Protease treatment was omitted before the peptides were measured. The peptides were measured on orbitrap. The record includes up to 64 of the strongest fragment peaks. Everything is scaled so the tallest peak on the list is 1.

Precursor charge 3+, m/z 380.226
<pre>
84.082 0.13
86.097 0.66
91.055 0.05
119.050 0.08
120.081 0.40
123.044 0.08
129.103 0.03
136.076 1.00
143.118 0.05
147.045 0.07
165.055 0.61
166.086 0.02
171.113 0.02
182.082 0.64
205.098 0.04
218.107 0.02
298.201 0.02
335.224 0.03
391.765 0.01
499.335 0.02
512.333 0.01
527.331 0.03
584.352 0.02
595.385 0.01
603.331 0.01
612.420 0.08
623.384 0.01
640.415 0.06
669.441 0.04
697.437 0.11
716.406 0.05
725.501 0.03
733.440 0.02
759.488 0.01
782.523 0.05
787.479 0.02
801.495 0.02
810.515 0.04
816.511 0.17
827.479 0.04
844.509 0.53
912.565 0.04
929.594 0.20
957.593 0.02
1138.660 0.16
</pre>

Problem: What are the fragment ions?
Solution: y1 +Y 182.082; b4 527.331; b5 +I 640.415; b6 +F 787.479; b7 +G 844.509; b8 +L 957.593; b5-NH3 623.384; b7-NH3 827.479; a4 499.335; a5 612.420; a6 759.488; a7 816.511; a8 929.594; prec 1138.660; GL-CO internal 143.118; GL internal 171.113; FG internal 205.098; imm(K-NH3) 84.082; imm(L/I) 86.097; imm(F) 120.081; imm(Y) 136.076

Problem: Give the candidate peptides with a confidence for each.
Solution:
- KLREIFGLY, very strong, 98%

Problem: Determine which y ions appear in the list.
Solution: y1.